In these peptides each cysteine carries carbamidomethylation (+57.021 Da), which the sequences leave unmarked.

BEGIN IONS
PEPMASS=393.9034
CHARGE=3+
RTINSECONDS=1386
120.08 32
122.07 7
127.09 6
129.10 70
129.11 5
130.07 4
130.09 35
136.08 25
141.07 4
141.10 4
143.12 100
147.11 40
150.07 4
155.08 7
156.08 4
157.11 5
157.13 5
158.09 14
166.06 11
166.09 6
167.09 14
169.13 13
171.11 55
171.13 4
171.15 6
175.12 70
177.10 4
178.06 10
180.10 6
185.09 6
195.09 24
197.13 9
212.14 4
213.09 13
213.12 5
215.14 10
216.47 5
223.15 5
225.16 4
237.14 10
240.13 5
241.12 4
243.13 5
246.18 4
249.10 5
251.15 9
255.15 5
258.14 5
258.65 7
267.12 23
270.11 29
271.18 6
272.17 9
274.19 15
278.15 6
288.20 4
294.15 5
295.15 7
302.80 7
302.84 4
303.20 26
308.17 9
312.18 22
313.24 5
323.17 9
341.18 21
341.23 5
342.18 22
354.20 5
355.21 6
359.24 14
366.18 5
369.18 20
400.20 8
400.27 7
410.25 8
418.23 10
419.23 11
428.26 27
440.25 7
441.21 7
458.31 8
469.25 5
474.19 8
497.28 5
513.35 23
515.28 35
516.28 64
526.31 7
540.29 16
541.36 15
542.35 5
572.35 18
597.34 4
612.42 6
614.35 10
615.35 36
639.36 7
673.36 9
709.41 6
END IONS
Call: RAISIVVEHR (high, 90%)
PTMs: none; Molecular formula: C51H90N18O14; Calculated mass: 1178.6884 Da; Backbone bonds with an ion: 6 of 9; Protein: N-acetylglucosamine regulatory protein (nagC, B4ESI8); Stretches of unproven order: R1-I3, V7-E8
Explained peaks: y_1 at 175.12, b_4 at 428.26, y_2 at 312.18, y_4 at 540.29, y_1-NH3 at 158.09, b_4-H2O at 410.25, y_5 at 639.36, y_2-NH3 at 295.15, a_4 at 400.27, b_5++ at 271.18, y_1-H2O at 157.11, b_3 at 341.23, a_1 at 129.11, a_3 at 313.24

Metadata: Species in the dataset: Candida albicans and Proteus mirabilis HI4320. Sample details: strain: HI4320; medium: KBM cell culture medium; treatment: none (unconditioned medium); time: 5 h. Peptides were produced with trypsin as the protease. Recorded on Q Exactive HF.